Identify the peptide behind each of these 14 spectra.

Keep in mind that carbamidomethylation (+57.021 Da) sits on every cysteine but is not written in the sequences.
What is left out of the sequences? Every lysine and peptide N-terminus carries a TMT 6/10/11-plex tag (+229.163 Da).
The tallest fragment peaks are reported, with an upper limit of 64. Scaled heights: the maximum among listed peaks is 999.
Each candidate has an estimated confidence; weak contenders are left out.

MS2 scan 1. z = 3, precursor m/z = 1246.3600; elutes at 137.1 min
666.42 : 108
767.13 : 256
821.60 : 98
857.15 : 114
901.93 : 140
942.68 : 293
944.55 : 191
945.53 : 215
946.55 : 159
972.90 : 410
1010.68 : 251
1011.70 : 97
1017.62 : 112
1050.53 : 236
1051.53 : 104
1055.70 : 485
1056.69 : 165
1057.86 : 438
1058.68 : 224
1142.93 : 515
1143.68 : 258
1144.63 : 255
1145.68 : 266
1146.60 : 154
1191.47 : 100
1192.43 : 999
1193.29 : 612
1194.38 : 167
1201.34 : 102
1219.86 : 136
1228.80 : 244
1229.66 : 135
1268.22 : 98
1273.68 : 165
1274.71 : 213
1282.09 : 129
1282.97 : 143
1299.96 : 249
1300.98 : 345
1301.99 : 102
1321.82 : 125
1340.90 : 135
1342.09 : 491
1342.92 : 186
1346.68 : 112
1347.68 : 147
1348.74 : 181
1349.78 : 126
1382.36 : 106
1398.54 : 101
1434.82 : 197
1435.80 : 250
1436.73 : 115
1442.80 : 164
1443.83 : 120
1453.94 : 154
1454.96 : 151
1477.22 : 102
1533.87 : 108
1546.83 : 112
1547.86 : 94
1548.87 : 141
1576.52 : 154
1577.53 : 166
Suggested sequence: LTAGLGSLIPEGDAGPDAAGPDAAGPLLPGRPQVK - 90%
Mods: only the fixed ones; Elemental formula: C160[13C]8H276N42[15N]2O51; Mass error: +0.4 ppm; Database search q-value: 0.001; Protein's organism: Homo sapiens
Marked peaks: 767.13 y(13)++ | 942.68 b(8) | 972.90 y(18)++ | 1010.68 y(7) | 1011.70 y(7) isotope | 1055.70 b(9) | 1056.69 b(9) isotope | 1142.93 y(22)++ | 1219.86 y(9)-NH3 or y(24)-H2O++ | 1228.80 y(24)++ | 1342.09 y(26)++ | 1398.54 y(27)++ | 1435.80 b(13)-H2O | 1436.73 b(13)-H2O isotope | 1453.94 b(13)

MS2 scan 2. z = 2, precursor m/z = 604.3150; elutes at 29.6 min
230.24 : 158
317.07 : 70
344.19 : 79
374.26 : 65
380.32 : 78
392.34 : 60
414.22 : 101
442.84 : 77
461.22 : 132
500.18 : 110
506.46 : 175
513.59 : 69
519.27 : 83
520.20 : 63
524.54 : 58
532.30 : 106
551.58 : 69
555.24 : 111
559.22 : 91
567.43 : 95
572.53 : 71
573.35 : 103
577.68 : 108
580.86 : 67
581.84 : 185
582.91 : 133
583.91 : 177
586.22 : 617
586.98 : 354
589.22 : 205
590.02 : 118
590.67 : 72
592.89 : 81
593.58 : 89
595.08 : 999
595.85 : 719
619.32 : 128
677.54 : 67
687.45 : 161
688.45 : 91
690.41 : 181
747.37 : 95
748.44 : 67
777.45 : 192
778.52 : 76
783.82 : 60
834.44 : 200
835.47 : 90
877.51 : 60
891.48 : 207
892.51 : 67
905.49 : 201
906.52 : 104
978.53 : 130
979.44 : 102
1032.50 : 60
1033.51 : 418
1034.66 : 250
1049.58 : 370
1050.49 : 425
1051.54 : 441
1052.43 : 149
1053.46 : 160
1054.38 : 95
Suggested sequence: SGSASASGAQR - 99%
Mods: only the fixed ones; Elemental formula: C44[13C]4H83N16[15N]O19; Mass error: -0.1 ppm; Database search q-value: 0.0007; Protein's organism: Homo sapiens
Marked peaks: 414.22 y(4)-NH3 | 461.22 b(3) | 532.30 b(4) | 589.22 y(6) | 595.08 p-H2O++ | 619.32 b(5) | 690.41 b(6) | 747.37 y(8) | 777.45 b(7) | 778.52 b(7) isotope | 834.44 y(9) or b(8) | 877.51 a(9) | 891.48 y(10) | 892.51 y(10) isotope | 905.49 b(9) | 906.52 b(9) isotope | 1033.51 b(10) | 1034.66 b(10) isotope

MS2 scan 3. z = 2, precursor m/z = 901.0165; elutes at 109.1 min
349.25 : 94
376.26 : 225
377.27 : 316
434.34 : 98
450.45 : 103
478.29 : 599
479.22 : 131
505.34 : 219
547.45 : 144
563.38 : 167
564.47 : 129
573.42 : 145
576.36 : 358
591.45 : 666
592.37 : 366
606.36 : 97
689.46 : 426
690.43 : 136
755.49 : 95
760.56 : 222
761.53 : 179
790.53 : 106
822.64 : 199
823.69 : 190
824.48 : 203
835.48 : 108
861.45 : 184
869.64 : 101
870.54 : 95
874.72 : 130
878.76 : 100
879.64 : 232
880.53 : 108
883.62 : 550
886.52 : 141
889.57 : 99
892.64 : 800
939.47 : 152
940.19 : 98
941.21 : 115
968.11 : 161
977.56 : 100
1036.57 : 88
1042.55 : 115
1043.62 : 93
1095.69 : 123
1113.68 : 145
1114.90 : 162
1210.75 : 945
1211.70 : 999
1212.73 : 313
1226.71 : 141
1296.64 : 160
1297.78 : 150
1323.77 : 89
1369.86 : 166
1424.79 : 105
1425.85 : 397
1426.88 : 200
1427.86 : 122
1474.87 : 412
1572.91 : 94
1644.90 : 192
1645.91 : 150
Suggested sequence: FTLPTDHALAEK - 99%
Mods: only the fixed ones; Elemental formula: C77[13C]8H135N17[15N]2O23; Mass error: -0.2 ppm; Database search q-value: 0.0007; Protein's organism: Homo sapiens
Marked peaks: 349.25 a(1) | 376.26 y(1) | 377.27 b(1) | 450.45 a(2) | 478.29 b(2) | 479.22 b(2) isotope | 505.34 y(2) | 563.38 a(3) | 573.42 b(3)-H2O | 576.36 y(3) | 591.45 b(3) | 689.46 y(4) | 690.43 y(4) isotope | 760.56 y(5) | 886.52 b(6)-H2O | 1113.68 y(8) | 1210.75 y(9) | 1296.64 b(10) | 1297.78 b(10) isotope | 1323.77 y(10) | 1424.79 y(11) | 1425.85 b(11) | 1426.88 b(11) isotope

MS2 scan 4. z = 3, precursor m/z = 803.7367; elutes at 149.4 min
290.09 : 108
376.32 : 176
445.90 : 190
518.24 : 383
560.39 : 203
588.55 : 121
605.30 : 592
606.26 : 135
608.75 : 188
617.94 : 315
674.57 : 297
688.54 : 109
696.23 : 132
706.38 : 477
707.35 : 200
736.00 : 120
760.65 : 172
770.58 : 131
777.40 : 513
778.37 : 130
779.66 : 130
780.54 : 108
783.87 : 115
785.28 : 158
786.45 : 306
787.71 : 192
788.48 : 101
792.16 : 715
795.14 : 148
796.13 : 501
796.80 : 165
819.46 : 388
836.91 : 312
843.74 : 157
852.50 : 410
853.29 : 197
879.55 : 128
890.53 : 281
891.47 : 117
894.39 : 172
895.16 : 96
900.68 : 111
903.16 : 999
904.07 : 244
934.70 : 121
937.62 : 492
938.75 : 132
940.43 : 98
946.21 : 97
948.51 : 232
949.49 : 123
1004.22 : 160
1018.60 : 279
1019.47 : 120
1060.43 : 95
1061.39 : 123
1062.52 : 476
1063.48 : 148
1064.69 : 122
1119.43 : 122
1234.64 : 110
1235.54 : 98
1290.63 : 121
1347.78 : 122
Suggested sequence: EAFAELQTDINELTSDLDR - 99%
Mods: only the fixed ones; Elemental formula: C100[13C]4H166N25[15N]O39; Mass error: -1.1 ppm; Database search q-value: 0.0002; Protein's organism: Homo sapiens
Marked peaks: 290.09 y(2) | 518.24 y(4) | 588.55 y(10)++ | 605.30 y(5) | 606.26 y(5) isotope | 617.94 b(9)++ | 674.57 b(10)++ | 696.23 y(12)++ | 706.38 y(6) | 707.35 y(6) isotope | 760.65 y(13)++ | 777.40 b(5) | 778.37 b(5) isotope | 796.13 b(12)++ | 819.46 y(7) | 852.50 b(13)++ | 890.53 b(6) | 891.47 b(6) isotope | 903.16 b(14)++ | 937.62 b(15)-H2O++ | 948.51 y(8) | 949.49 y(8) isotope | 1004.22 b(16)++ | 1018.60 b(7) | 1019.47 b(7) isotope | 1062.52 y(9) | 1063.48 y(9) isotope | 1234.64 b(9) | 1235.54 b(9) isotope | 1290.63 y(11) | 1347.78 b(10)

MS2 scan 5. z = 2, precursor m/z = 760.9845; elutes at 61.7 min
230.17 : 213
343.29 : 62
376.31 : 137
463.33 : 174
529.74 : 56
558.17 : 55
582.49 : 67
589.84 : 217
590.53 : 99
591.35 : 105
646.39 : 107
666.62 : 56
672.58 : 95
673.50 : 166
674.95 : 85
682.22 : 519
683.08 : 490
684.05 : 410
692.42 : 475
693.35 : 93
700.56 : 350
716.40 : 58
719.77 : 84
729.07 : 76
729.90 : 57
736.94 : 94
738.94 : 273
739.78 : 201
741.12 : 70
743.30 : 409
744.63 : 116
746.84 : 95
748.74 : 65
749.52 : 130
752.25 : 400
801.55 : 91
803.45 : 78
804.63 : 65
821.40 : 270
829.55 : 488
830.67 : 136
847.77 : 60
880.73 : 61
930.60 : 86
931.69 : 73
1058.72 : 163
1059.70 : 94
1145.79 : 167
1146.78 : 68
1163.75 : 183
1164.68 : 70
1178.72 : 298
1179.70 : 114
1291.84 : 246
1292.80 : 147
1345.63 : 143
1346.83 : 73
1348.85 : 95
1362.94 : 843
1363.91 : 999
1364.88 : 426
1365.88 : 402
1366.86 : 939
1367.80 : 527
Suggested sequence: LKETQSK - 99%
Mods: only the fixed ones; Elemental formula: C59[13C]12H124N13[15N]3O19; Mass error: +0.1 ppm; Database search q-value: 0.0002; Protein's organism: Homo sapiens
Marked peaks: 343.29 b(1) | 376.31 y(1) | 463.33 y(2) | 589.84 y(6)++ | 591.35 y(3) | 672.58 a(2) | 692.42 y(4) | 693.35 y(4) isotope | 700.56 b(2) | 752.25 p-H2O++ | 801.55 a(3) | 803.45 y(5)-H2O | 821.40 y(5) | 829.55 b(3) | 830.67 b(3) isotope | 930.60 b(4) | 1058.72 b(5) | 1059.70 b(5) isotope | 1145.79 b(6) | 1146.78 b(6) isotope | 1178.72 y(6) | 1179.70 y(6) isotope

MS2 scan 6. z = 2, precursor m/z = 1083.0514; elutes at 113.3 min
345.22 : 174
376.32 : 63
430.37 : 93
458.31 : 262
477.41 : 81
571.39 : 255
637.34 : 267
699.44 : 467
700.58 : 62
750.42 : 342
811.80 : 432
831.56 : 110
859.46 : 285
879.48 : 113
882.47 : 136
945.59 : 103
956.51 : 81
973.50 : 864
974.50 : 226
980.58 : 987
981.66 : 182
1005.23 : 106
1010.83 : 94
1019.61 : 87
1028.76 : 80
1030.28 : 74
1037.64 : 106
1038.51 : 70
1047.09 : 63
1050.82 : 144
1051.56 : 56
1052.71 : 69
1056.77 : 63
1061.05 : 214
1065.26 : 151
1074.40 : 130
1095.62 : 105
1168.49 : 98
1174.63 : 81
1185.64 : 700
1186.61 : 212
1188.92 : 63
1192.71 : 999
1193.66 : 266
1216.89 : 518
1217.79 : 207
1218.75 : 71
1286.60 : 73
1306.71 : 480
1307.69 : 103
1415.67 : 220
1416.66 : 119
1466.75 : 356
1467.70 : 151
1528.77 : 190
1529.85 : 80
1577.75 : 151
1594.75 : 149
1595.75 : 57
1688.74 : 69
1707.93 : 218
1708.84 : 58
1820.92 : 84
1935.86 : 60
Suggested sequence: DILQCNPDTEICTK - 99%
Mods: only the fixed ones; Elemental formula: C85[13C]8H155N21[15N]2O31S2; Mass error: -1.3 ppm; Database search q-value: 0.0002; Protein's organism: Homo sapiens
Marked peaks: 345.22 b(1) | 376.32 y(1) | 430.37 a(2) | 458.31 b(2) | 477.41 y(2) | 571.39 b(3) | 637.34 y(3) | 699.44 b(4) | 700.58 b(4) isotope | 750.42 y(4) | 831.56 a(5) | 859.46 b(5) | 879.48 y(5) | 945.59 a(6) | 956.51 b(6)-NH3 | 973.50 b(6) | 974.50 b(6) isotope | 980.58 y(6) | 981.66 y(6) isotope | 1052.71 b(7)-H2O | 1074.40 p-H2O++ | 1095.62 y(7) | 1168.49 b(8)-NH3 | 1174.63 y(8)-H2O | 1185.64 b(8) | 1186.61 b(8) isotope | 1192.71 y(8) | 1193.66 y(8) isotope | 1286.60 b(9) | 1306.71 y(9) | 1307.69 y(9) isotope | 1415.67 b(10) | 1416.66 b(10) isotope | 1466.75 y(10) | 1467.70 y(10) isotope | 1528.77 b(11) | 1529.85 b(11) isotope | 1577.75 y(11)-NH3 | 1594.75 y(11) | 1595.75 y(11) isotope | 1688.74 b(12) | 1707.93 y(12) | 1708.84 y(12) isotope | 1820.92 y(13)

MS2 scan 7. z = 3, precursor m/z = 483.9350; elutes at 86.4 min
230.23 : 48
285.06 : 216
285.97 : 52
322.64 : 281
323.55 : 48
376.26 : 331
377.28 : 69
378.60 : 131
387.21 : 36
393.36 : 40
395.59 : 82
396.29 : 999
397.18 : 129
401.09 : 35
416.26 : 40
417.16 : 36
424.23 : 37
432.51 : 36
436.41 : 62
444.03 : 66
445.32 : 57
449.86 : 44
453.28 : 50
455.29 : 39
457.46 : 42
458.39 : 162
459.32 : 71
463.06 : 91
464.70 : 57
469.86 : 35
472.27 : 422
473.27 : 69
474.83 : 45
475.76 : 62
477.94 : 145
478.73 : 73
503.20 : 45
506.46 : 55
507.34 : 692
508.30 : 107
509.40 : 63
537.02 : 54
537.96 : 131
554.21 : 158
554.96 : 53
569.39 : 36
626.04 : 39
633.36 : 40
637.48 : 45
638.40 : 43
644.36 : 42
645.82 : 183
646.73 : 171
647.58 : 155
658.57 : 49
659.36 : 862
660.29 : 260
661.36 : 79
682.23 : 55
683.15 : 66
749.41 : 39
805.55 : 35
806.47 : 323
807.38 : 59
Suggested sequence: TGGVDFHMK - 98%
Mods: only the fixed ones; Elemental formula: C59[13C]8H106N14[15N]2O17S; Mass error: -1.4 ppm; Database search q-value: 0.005; Protein's organism: Homo sapiens
Marked peaks: 322.64 y(3)++ | 376.26 y(1) | 377.28 y(1) isotope | 396.29 y(4)++ | 472.27 b(7)++ | 477.94 p-H2O+++ | 507.34 y(2) | 508.30 y(2) isotope | 537.96 b(8)++ | 644.36 y(3) | 659.36 b(5) | 660.29 b(5) isotope | 806.47 b(6) | 807.38 b(6) isotope

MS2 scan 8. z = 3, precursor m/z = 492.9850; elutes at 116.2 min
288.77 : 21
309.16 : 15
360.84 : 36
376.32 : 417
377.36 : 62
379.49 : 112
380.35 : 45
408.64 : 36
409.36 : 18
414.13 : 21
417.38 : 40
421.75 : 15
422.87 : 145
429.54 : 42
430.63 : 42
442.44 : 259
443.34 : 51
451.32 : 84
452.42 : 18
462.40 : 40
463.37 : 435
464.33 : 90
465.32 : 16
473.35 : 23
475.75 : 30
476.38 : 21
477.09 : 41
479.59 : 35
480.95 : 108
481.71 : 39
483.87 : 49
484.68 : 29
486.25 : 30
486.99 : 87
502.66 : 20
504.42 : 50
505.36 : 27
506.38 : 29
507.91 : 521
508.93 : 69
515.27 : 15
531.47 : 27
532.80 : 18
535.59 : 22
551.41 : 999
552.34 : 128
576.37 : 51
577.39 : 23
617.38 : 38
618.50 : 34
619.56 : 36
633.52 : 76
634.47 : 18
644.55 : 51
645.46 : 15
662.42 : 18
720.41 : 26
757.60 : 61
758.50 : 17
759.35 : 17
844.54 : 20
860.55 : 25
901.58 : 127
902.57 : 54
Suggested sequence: STIIISGISK - 99%
Mods: only the fixed ones; Elemental formula: C61[13C]8H123N13[15N]2O19; Mass error: +0.2 ppm; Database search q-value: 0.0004; Protein's organism: Homo sapiens
Marked peaks: 360.84 y(5)++ | 376.32 y(1) | 377.36 y(1) isotope | 379.49 b(5)++ | 417.38 y(6)++ | 422.87 b(6)++ | 442.44 b(7)-H2O++ | 451.32 b(7)++ | 463.37 y(2) | 464.33 y(2) isotope | 486.99 p-H2O+++ | 507.91 b(8)++ | 531.47 b(3) | 551.41 b(9)++ | 576.37 y(3) | 577.39 y(3) isotope | 633.52 y(4) | 634.47 y(4) isotope | 644.55 b(4) | 645.46 b(4) isotope | 720.41 y(5) | 757.60 b(5) | 758.50 b(5) isotope | 844.54 b(6) | 901.58 b(7) | 902.57 b(7) isotope

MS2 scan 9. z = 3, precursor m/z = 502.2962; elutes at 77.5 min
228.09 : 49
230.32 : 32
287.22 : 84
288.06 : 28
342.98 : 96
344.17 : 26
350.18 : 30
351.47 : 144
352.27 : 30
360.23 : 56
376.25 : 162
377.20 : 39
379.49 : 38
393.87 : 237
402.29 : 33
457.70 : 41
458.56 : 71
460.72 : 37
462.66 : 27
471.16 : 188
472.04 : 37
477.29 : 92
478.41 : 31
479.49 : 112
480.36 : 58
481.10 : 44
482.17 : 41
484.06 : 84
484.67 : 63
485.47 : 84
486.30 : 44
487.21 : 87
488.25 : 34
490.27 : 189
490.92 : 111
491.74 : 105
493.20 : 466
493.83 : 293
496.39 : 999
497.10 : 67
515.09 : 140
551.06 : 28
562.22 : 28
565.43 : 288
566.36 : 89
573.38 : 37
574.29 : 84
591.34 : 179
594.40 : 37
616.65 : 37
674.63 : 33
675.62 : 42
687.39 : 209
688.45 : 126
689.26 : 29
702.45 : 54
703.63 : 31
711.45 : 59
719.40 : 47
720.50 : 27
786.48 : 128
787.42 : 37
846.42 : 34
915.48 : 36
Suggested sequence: LQSEVQNTK - 99%
Mods: only the fixed ones; Elemental formula: C59[13C]8H115N15[15N]2O21; Mass error: +0.3 ppm; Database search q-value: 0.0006; Protein's organism: Homo sapiens
Marked peaks: 360.23 y(4)++ | 376.25 y(1) | 377.20 y(1) isotope | 393.87 b(5)++ | 457.70 b(6)++ | 471.16 b(2) | 472.04 b(2) isotope | 477.29 y(2) | 478.41 y(2) isotope | 496.39 p-H2O+++ | 515.09 b(7)++ | 565.43 b(8)++ | 574.29 y(3)-NH3 | 591.34 y(3) | 687.39 b(4) | 719.40 y(4) | 720.50 y(4) isotope | 786.48 b(5) | 787.42 b(5) isotope

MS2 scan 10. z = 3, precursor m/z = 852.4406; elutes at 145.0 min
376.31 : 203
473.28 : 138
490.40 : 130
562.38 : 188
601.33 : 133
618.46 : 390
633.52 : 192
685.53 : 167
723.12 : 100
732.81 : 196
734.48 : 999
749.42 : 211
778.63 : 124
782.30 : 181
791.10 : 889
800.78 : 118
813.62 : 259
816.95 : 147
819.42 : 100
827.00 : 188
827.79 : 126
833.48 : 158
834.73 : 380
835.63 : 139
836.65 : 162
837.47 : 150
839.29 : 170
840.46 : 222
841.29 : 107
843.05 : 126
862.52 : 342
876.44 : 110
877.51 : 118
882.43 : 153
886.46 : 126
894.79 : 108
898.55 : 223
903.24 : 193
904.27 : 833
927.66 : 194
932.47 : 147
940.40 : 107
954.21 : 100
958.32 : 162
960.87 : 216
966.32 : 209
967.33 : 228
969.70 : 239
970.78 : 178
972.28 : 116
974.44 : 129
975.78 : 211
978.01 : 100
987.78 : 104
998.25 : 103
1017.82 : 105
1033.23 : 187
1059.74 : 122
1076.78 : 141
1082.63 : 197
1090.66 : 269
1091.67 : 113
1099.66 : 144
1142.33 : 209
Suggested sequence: DAIENNMDFMGLIIMQNK - 90%
Mods: only the fixed ones; Elemental formula: C105[13C]8H185N25[15N]2O33S3; Mass error: +0.0 ppm; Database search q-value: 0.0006; Protein's organism: Homo sapiens
Marked peaks: 376.31 y(1) | 473.28 y(2)-NH3 | 490.40 y(2) | 601.33 y(3)-NH3 | 618.46 y(3) | 734.48 b(11)++ | 749.42 y(4) | 791.10 b(12)++ | 862.52 y(5) | 886.46 b(6) | 904.27 b(14)++ | 969.70 b(15)++ | 1090.66 b(17)++

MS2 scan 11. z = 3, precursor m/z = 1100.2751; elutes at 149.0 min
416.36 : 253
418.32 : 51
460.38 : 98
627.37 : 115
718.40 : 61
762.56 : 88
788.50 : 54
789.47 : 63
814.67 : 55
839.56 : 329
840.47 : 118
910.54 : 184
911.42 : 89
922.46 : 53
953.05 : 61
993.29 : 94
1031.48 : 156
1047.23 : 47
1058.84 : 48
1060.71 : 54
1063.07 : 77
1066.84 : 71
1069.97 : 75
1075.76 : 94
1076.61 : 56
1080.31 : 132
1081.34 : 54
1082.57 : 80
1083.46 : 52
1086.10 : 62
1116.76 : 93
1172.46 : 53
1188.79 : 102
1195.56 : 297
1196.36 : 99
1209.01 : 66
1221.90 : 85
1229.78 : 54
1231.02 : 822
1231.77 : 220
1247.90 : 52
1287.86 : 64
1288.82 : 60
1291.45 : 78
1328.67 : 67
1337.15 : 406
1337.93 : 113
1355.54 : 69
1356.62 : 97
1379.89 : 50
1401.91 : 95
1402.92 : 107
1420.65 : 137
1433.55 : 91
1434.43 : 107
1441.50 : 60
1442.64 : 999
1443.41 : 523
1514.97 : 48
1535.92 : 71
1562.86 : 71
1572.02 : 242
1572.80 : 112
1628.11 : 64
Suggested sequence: WPNPDAPISSTFELINVIKEEALTR - 99%
Mods: only the fixed ones; Elemental formula: C145[13C]8H242N34[15N]2O44; Mass error: +0.6 ppm; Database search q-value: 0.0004; Protein's organism: Homo sapiens
Marked peaks: 416.36 b(1) | 460.38 y(4) | 627.37 b(3) | 718.40 y(6) | 814.67 y(12)++ | 839.56 b(5) | 840.47 b(5) isotope | 910.54 b(6) | 911.42 b(6) isotope | 1075.76 y(7) | 1076.61 y(7) isotope | 1188.79 y(8) | 1195.56 y(19)++ | 1221.90 y(20)-H2O++ | 1231.02 y(20)++ | 1287.86 y(9) | 1288.82 y(9) isotope | 1291.45 b(19)++ | 1337.15 y(22)++ | 1401.91 y(10) | 1420.65 b(21)++ | 1433.55 y(24)-H2O++ | 1442.64 y(24)++ | 1514.97 y(11) | 1562.86 b(24)++ | 1628.11 y(12)

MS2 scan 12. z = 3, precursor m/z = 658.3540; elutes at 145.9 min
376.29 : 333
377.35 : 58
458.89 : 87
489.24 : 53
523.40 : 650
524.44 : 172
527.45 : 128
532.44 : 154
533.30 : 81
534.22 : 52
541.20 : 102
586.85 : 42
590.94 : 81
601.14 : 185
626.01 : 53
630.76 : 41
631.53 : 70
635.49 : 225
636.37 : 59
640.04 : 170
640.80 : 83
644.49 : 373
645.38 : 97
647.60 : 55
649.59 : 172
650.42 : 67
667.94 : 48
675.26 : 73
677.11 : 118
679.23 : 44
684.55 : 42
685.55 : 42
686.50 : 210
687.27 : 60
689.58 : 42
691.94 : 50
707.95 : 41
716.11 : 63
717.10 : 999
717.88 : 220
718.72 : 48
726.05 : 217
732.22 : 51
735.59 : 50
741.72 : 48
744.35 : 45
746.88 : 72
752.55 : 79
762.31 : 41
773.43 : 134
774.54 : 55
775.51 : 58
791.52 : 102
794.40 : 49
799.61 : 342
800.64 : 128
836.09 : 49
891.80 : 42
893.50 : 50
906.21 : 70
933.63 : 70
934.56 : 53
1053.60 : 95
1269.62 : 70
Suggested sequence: YGDIIFDFSYFK - 99%
Mods: only the fixed ones; Elemental formula: C92[13C]8H139N15[15N]2O24; Mass error: +0.7 ppm; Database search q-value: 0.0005; Protein's organism: Homo sapiens
Marked peaks: 376.29 y(1) | 377.35 y(1) isotope | 523.40 y(2) | 524.44 y(2) isotope | 527.45 b(7)++ | 601.14 b(8)++ | 635.49 b(9)-H2O++ | 644.49 b(9)++ | 686.50 y(3) | 717.10 b(10)-H2O++ | 726.05 b(10)++ | 773.43 y(4) | 774.54 y(4) isotope | 791.52 b(5) | 799.61 b(11)++ | 1053.60 b(7)

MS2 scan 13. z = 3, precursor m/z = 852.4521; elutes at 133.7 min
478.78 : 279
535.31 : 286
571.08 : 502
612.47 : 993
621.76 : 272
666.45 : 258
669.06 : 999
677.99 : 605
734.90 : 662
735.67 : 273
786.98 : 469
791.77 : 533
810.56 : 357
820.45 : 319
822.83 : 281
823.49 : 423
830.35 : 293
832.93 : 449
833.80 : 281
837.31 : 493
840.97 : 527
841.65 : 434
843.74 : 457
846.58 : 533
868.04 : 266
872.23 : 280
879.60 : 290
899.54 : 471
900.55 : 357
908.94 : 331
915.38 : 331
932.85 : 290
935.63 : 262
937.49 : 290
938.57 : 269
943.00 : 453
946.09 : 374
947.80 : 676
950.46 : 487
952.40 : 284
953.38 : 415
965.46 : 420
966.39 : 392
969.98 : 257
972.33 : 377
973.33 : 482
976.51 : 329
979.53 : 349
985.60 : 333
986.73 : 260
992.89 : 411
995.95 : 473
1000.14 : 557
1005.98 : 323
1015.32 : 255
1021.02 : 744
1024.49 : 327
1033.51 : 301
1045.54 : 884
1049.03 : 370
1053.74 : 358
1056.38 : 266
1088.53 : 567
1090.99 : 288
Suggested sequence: QGAIYHGLATLLNQPSPMMQR - 98%
Mods: only the fixed ones; Elemental formula: C109[13C]4H184N31[15N]O31S2; Mass error: -0.3 ppm; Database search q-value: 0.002; Protein's organism: Homo sapiens
Marked peaks: 478.78 b(7)++ | 535.31 b(8)++ | 621.76 b(10)++ | 677.99 b(11)++ | 791.77 b(13)++ | 899.54 b(6) | 947.80 b(16)++ | 969.98 y(17)-H2O++ | 1088.53 y(9)

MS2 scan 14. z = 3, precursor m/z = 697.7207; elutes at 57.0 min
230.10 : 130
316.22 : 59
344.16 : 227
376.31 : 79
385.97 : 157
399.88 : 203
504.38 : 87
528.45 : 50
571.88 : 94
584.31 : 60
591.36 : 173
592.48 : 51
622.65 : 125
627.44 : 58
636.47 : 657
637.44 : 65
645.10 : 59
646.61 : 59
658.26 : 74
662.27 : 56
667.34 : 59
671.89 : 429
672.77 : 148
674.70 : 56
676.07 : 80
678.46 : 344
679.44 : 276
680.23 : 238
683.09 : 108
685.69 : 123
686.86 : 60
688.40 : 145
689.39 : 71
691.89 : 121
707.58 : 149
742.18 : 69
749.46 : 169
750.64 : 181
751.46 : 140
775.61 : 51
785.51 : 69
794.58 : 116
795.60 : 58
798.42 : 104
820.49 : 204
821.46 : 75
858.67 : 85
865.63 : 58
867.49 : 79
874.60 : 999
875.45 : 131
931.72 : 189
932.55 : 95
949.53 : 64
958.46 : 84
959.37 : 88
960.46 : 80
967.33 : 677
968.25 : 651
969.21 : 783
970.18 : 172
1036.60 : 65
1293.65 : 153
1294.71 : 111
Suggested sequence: NPKPCSEAASSQK - 99%
Mods: only the fixed ones; Elemental formula: C80[13C]12H154N21[15N]3O28S; Mass error: +0.2 ppm; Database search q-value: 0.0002; Protein's organism: Homo sapiens
Marked peaks: 316.22 a(1) | 344.16 b(1) | 376.31 y(1) | 399.88 b(3)++ | 504.38 y(2) | 528.45 b(5)++ | 571.88 b(6)++ | 591.36 y(3) | 592.48 y(3) isotope | 627.44 b(7)-H2O++ | 636.47 b(7)++ | 671.89 b(8)++ | 678.46 y(4) | 691.89 p-H2O+++ | 707.58 b(9)++ | 749.46 y(5) | 785.51 b(11)-H2O++ | 794.58 b(11)++ | 798.42 b(3) | 820.49 y(6) | 821.46 y(6) isotope | 858.67 b(12)++ | 865.63 y(12)-H2O++ | 874.60 y(12)++ | 949.53 y(7) | 1036.60 y(8) | 1293.65 y(10) | 1294.71 y(10) isotope

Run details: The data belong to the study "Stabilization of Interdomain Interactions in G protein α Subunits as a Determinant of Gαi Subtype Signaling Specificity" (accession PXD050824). This sample is of Homo sapiens origin. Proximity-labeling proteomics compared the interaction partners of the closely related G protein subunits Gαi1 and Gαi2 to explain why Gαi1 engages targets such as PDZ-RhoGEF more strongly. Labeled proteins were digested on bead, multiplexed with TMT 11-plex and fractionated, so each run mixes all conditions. The digesting enzyme was trypsin. Fragmentation by CID; spectra measured on Orbitrap Fusion. Low-resolution MS/MS; allow 0.5 m/z on fragment masses.